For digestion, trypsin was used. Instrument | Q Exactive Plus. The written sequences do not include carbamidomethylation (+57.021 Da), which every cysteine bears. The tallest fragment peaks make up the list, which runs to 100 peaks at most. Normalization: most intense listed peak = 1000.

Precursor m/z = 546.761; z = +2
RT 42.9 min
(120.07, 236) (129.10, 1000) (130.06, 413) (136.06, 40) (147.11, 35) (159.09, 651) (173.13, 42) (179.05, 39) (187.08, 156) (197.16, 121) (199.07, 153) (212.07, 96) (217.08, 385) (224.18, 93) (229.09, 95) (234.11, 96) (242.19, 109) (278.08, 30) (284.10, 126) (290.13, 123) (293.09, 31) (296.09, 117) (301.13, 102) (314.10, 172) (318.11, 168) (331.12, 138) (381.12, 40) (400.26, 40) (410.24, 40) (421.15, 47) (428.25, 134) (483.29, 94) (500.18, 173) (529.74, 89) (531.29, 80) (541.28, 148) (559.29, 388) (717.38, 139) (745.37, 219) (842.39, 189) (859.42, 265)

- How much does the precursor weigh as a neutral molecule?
  1091.507 Da, which is the difference m/z − 1.00728 multiplied by 2.

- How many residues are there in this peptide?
  9 amino acid residues.

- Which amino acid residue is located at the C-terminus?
  T, that is, threonine.

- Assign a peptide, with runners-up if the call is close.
  KLGEMWNNT
Posterior probability: 99%

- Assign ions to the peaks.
  - y1, 120.07
- imm. W, 159.09
- y2-17, 217.08
- b2-18, 224.18
- internal-NN, 229.09
- y2, 234.11
- b2, 242.19
- internal-WN, 301.13
- internal-GEM, 318.11
- y3-17, 331.12
- a4, 400.26
- b4-18, 410.24
- b4, 428.25
- a5, 531.29
- b5-18, 541.28
- b5, 559.29
- a6, 717.38
- b6, 745.37
- b7-17, 842.39
- b7, 859.42

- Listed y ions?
  y1 and y2.

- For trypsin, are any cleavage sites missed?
  1 found, after K1.